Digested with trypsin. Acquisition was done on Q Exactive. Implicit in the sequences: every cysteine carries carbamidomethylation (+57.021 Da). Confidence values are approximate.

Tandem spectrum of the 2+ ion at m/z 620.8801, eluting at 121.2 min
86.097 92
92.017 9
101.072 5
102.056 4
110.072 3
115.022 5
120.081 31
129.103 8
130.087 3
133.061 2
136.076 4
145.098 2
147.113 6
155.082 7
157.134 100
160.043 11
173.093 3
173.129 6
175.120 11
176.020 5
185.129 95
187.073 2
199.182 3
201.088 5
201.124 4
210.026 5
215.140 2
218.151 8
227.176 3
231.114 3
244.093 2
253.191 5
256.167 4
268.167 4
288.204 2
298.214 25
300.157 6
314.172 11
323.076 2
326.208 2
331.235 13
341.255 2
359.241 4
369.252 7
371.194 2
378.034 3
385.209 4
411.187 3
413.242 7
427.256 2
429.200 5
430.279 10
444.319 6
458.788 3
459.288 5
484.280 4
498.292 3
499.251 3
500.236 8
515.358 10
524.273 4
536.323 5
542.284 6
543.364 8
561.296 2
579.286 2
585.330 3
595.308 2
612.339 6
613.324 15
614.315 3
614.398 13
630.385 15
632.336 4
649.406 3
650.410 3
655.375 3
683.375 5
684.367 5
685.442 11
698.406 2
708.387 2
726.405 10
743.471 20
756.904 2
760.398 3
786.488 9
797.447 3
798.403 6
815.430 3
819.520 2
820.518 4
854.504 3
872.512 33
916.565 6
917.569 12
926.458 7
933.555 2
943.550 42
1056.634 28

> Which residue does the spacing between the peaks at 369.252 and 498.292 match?
The residue mass of glutamate (E) is 129.043, which matches the gap of 129.040.

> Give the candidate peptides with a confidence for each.
AILAEIDALLAK (very strong, 99%)

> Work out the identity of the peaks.
y1+ = 147.11, y2+ = 218.15, y3+ = 331.24, y4+ = 444.32, y5+ = 515.36, y6+ = 630.39, y7+ = 743.47, y8+ = 872.51, y9+ = 943.55, y10+ = 1056.63, b2+ = 185.13, b3+ = 298.21, b4+ = 369.25, b5+ = 498.29, b7+ = 726.41, b8+ = 797.45, y1-H2O+ = 129.10, y1-NH3+ = 130.09, y2-NH3+ = 201.12, y8-H2O+ = 854.50, a2+ = 157.13, a4+ = 341.26, a7+ = 698.41, internal AE-CO = 173.09, internal DA = 187.07, internal IL-CO = 199.18, internal AE = 201.09, internal IL = 227.18, internal IDA = 300.16, internal LAE = 314.17, internal IDAL = 413.24, internal ILAE = 427.26, internal AEID = 429.20, imm L/I = 86.10, imm E = 102.06

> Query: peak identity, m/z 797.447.
The ion b8+ accounts for m/z 797.447: the first 8 residues (AILAEIDA), charge 1+.

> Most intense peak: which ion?
m/z 157.134 is identified as a2+, representing the first 2 residues (AI), charge 1+, minus CO.

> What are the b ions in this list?
b2, b3, b4, b5, b7 and b8.